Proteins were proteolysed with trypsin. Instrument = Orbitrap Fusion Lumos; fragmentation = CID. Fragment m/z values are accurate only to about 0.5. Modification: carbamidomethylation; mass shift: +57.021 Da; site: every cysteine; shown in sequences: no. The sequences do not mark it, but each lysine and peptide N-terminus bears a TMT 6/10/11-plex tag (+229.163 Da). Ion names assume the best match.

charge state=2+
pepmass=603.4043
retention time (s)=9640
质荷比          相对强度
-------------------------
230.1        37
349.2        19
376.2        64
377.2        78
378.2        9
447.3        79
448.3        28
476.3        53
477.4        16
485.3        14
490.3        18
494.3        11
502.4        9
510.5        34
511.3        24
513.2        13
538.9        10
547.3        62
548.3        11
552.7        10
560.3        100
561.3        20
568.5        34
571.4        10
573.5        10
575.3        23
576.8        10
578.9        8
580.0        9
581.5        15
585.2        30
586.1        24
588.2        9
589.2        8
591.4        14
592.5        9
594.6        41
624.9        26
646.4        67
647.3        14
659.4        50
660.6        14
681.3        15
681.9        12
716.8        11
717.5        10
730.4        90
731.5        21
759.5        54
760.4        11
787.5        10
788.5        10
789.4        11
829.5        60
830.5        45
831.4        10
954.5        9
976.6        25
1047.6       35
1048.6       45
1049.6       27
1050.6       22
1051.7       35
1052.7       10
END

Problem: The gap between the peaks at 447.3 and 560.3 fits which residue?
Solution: Taking the difference yields 113.0, in agreement with leucine or isoleucine (L/I), residue mass 113.1.

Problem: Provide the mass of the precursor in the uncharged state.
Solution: (m/z − 1.00728) × 2 = 1204.794 Da.

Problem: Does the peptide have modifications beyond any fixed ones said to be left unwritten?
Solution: No modification to report.

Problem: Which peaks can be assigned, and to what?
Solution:
376.2 y1 +K
447.3 y2 +A
560.3 y3 +L
659.4 y4 +V
730.4 y5 +A
829.5 y6 +V
377.2 b1 +F
476.3 b2 +V
547.3 b3 +A
646.4 b4 +V
759.5 b5 +L
349.2 a1
594.6 prec-H2O++
378.2 b1 M+1
477.4 b2 M+1
548.3 b3 M+1
561.3 y3 M+1
647.3 b4 M+1
660.6 y4 M+1
731.5 y5 M+1
760.4 b5 M+1

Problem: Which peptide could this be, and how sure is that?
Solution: FVAVLAK
Estimated confidence: 0.99